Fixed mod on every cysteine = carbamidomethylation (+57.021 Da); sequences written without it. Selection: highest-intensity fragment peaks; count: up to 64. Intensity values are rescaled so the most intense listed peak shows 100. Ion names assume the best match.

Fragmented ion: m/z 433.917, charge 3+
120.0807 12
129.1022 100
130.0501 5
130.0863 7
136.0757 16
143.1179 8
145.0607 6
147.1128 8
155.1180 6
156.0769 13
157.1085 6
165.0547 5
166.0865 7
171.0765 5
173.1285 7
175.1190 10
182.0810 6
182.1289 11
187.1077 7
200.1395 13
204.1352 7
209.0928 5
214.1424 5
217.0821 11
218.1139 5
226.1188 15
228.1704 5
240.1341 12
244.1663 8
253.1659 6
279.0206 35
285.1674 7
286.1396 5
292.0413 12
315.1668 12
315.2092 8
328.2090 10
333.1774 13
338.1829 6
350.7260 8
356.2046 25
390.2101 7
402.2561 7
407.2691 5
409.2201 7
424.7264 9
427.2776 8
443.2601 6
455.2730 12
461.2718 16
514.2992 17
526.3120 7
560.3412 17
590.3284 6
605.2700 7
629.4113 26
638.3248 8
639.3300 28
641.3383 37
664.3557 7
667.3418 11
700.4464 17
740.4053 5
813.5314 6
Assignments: y1+ +K 147.11; y2+ +G 204.14; y3+ +E 333.18; y4+ +K 461.27; y5+ +V 560.34; b2+ +RQ 285.17; b3+ +A 356.20; b4+ +V 455.27; b5+ +A 526.31; b6+ +D 641.34; b7+ +V 740.41; y1-H2O+ 129.10; y1-NH3+ 130.09; y2-NH3+ 187.11; y3-H2O+ 315.17; y4-H2O+ 443.26; a3+ 328.21; a4+ 427.28; internal VAD 286.14
Best hit: RQAVADVVKEGK
Confidence in the match: very strong
Close rivals: n/a
Formula: C55H98N18O18 | Calculated monoisotopic mass: 1298.7306 Da | Matched intensity: 41% | Source protein: Probable isocitrate dehydrogenase [NAD] subunit beta, mitochondrial (idhb-1, Q93353) | Organism: Caenorhabditis elegans | Observed mass: 1298.729 Da | Peptide ends: one end was not made by the enzyme | Residues whose order the peaks leave open: R1-Q2

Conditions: The sample analysed here came from Caenorhabditis elegans. Recorded for this sample: strain: syp-4::ha(ie29); gfp::cosa-1(meIs8); genotype: HA-tagged SYP-4, GFP-tagged COSA-1; material: meiotic nuclei from germline; time: young adult (48 hours after L1); medium: peptone-enriched nematode growth medium with E. coli OP50; treatment: bait: anti-HA antibody (SYP-4::HA); extract: anti-HA immunoprecipitation, in-gel digestion. Cleavage enzyme: chymotrypsin.